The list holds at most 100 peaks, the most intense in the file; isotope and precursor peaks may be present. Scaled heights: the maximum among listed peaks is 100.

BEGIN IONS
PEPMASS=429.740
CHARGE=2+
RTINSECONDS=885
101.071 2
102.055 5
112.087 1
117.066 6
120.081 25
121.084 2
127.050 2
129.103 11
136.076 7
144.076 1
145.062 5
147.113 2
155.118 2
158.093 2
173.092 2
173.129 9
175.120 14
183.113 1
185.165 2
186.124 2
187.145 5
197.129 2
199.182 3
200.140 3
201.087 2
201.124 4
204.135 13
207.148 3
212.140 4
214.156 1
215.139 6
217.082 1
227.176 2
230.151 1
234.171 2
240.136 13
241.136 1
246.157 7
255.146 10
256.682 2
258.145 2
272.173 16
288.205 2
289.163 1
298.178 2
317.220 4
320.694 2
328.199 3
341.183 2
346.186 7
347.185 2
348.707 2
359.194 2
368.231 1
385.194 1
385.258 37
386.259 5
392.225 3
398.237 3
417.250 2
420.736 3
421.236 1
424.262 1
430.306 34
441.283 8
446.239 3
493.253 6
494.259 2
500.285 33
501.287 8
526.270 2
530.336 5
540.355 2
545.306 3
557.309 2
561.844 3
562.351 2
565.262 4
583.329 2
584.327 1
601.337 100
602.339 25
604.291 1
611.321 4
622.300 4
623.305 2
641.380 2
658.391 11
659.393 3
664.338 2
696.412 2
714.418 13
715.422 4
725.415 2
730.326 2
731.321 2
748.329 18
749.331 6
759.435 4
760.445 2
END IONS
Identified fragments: R-NH3 immonium at 112.09 | a(2) at 117.07 | b(2)-H2O at 127.05 | b(2) at 145.06 | y(1)-NH3 at 158.09 | int. SI-CO at 173.13 | y(1) at 175.12 | int. SI-H2O at 183.11 | int. IT-CO at 187.15 | int. IT-H2O at 197.13 | int. SI at 201.12 | int. IT at 215.14 | int. TD at 217.08 | a(3) at 230.15 | b(3)-H2O at 240.14 | y(2)-NH3 at 255.15 | b(3) at 258.15 | y(2) at 272.17 | b(4)-H2O at 341.18 | y(6)-H2O++ at 348.71 | b(4) at 359.19 | y(3)-NH3 at 368.23 | y(3) at 385.26 | y(3) isotope at 386.26 | y(7)-H2O++ at 392.23 | precursor-H2O++ at 420.74 | precursor-H2O++ isotope at 421.24 | y(4) at 500.29 | y(4) isotope at 501.29 | y(5) at 601.34 | y(5) isotope at 602.34 | y(6)-H2O at 696.41 | y(6) at 714.42 | y(6) isotope at 715.42
Peptide call: GSITDIPR
Estimated probability: 99%
Alternative assignments: n/a
Modified residues: none
Backbone bonds with an ion: 6 of 7
Source protein: Stage IV sporulation protein A (DEACI_2607, A0A8S0Y3G1)
Position in protein: 157-164
Cleavage: one end was not made by the enzyme

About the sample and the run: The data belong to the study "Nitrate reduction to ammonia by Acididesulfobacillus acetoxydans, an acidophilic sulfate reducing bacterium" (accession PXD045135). Source species: Acididesulfobacillus acetoxydans. Conditions of this sample: strain: DSM 29876; material: cells; medium: anoxic basal medium with glycerol and yeast extract; time: mid-exponential phase; treatment: sulfate as electron acceptor (20 mM sulfate). Digestion enzyme: trypsin. Fragment spectra were generated by HCD and measured on Orbitrap Exploris 480.